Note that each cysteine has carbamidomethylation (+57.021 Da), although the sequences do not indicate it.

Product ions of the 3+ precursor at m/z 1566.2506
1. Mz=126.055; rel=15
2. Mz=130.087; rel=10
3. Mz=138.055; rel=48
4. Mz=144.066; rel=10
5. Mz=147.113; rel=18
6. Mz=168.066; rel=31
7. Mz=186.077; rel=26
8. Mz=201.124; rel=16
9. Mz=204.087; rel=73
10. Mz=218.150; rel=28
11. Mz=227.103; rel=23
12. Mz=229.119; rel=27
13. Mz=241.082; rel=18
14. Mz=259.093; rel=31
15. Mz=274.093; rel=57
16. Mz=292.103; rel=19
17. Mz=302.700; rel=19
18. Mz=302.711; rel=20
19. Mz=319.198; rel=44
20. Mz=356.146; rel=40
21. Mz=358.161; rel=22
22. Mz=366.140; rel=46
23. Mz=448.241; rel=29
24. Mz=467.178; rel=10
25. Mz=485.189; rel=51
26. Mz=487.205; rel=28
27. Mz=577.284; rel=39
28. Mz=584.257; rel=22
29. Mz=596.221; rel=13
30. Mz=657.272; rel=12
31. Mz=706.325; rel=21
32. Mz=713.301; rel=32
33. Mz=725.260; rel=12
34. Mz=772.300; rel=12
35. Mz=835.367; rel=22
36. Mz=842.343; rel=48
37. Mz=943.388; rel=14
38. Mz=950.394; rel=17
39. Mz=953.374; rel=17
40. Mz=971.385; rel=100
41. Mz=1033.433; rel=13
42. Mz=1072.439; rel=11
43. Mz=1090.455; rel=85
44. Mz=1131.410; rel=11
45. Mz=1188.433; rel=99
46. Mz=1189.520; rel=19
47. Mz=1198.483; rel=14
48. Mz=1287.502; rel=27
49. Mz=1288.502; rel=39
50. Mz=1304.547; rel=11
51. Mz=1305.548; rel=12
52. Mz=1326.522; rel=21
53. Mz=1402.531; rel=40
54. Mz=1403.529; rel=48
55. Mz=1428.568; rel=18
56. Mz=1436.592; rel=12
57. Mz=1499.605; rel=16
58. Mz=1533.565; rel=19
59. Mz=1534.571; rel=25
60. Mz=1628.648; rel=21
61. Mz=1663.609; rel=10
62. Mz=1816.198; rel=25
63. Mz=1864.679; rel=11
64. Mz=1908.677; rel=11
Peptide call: VEEEPEEEPEETAEDTTEDTEQDEDEEMDVGT(+79.97)DEEEETAK
ID confidence: 0.99
Competing matches: -
PTMs: phosphorylation on T32
Elemental formula: C182H275N42O99PS
Theoretical neutral mass: 4695.7234 Da
Mass error: +1.4 ppm
Share of listed intensity explained: 68%
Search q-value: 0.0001
Protein: Endoplasmin (HSP90B1, P14625)
Residues the ladder does not order: V1-E2, P9-E11, T12-E27
Fragment matches: 147.11 is y1 | 218.15 is y2 | 319.20 is y3 | 448.24 is y4 | 577.28 is y5 | 706.33 is y6 | 835.37 is y7 | 950.39 is y8 | 1131.41 is y9 | 1188.43 is y10 | 1287.50 is y11 | 1402.53 is y12 | 1533.57 is y13 | 229.12 is b2 | 358.16 is b3 | 487.21 is b4 | 584.26 is b5 | 713.30 is b6 | 842.34 is b7 | 971.39 is b8 | 1326.52 is b11 | 130.09 is y1-NH3 | 1033.43 is y9-H3PO4 | 1090.46 is y10-H3PO4 | 1189.52 is y11-H3PO4 | 1304.55 is y12-H3PO4 | 953.37 is b8-H2O | 201.12 is a2 | 943.39 is a8 | 227.10 is int EP | 241.08 is int EE-H2O | 259.09 is int EE | 356.15 is int EEP | 485.19 is int EEEP | 657.27 is int PEETAE | 1288.50 is y11 isotope | 1305.55 is y12-H3PO4 isotope | 1403.53 is y12 isotope | 1534.57 is y13 isotope

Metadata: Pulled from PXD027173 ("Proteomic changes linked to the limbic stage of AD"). Taxon: Homo sapiens. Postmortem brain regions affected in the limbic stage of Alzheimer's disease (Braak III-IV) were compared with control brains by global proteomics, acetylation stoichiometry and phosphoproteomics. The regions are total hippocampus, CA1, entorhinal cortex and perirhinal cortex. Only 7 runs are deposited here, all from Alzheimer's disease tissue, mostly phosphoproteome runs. Sample details: material: brain tissue, hippocampal formation; clinical group: Alzheimer's disease (Braak stage III-IV); extract: Fe(III)-IMAC phosphopeptide enrichment. The proteins were cleaved with trypsin. Setup: Q Exactive HF, HCD.